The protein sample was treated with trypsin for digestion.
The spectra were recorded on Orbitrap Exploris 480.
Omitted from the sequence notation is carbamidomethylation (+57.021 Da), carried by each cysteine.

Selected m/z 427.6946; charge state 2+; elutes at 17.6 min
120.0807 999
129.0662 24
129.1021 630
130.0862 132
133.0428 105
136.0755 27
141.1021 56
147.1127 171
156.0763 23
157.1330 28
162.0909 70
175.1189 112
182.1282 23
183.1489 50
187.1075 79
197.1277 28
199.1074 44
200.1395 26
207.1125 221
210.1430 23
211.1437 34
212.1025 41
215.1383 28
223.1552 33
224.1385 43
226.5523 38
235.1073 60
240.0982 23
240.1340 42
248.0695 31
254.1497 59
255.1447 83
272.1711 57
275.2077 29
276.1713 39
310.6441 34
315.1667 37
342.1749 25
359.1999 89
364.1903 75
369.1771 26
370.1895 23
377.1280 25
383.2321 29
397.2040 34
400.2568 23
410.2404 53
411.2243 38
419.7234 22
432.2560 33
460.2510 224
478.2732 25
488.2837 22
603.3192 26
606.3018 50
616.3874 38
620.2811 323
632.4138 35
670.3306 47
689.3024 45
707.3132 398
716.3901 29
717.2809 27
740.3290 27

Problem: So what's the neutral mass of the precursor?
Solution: Take the m/z, subtract 1.00728, multiply what remains by 2, and you get 853.375 Da.

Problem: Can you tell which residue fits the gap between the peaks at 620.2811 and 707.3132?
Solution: The spacing comes out at 87.0321. That corresponds to serine (S), residue mass 87.0320.

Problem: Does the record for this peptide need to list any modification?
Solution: No, none to report.

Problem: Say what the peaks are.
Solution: immonium F 120.0807; y_6 707.3132; y_5 620.2811; y_4 460.2510; a_2 207.1125; y_1 175.1189; immonium C(cam) 133.0428; y_3 359.1999; y_2-NH3 255.1447; b_2 235.1073; y_2 272.1711; y_6-H2O 689.3024; y_5++ 310.6441; internal-SC 248.0695; b_3-H2O 377.1280; y_3-NH3 342.1749

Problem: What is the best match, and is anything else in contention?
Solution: FSCTSPR - confident, 99%

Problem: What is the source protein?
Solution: histidine kinase (Ferpe_1328, H9UD12), residues 401 to 407.

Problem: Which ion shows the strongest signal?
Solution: m/z 120.0807 represents immonium F, namely the immonium ion of phenylalanine.

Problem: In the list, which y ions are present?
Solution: y1, y2, y3, y4, y5 and y6.

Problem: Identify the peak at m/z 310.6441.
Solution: mz=310.6441; ion=y_5++; description=the last 5 residues (CTSPR), charge 2+